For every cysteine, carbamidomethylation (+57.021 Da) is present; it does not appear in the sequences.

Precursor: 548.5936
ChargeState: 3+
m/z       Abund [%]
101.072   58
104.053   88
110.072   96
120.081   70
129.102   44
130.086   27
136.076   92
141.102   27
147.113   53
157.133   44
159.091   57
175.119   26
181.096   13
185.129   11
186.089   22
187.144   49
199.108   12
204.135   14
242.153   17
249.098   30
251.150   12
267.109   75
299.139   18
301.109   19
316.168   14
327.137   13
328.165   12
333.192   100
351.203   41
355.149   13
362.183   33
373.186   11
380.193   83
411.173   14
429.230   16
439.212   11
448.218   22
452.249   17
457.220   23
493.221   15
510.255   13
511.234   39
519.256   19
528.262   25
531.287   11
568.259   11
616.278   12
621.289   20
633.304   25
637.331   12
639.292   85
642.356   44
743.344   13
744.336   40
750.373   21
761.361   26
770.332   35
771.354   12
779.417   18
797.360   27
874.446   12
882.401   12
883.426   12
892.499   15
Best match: EHIMQMLQNADWK
Estimated probability: 99%
Modifications: none; Chemical formula: C71H110N20O21S2; Theoretical neutral mass: 1642.7596 Da; Matched intensity: 58%; Backbone bonds with an ion: 11 of 12; Neutral mass: 1642.759 Da
Peak identities: 101.072 (immonium Q), 104.053 (immonium M), 110.072 (immonium H), 129.102 (y1-H2O), 130.086 (y1-NH3), 147.113 (y1), 159.091 (immonium W), 186.089 (internal NA), 249.098 (b2-H2O), 251.150 (internal HI), 267.109 (b2), 316.168 (y2-NH3), 333.192 (y2), 362.183 (b3-H2O), 380.193 (b3), 448.218 (y3), 493.221 (b4-H2O), 511.234 (b4), 519.256 (y4), 616.278 (y5-NH3), 633.304 (y5), 639.292 (b5), 743.344 (y6-H2O), 744.336 (y6-NH3), 761.361 (y6), 770.332 (b6), 874.446 (y7)

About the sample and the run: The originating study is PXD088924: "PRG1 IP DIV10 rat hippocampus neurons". Source species: Rattus norvegicus. Conditions of this sample: material: primary hippocampal neurons, immunoprecipitate; time: 10 days in vitro. The sample was digested using trypsin. Instrument of acquisition: Q Exactive HF-X. Note that fragments of known charge are reported as if singly charged.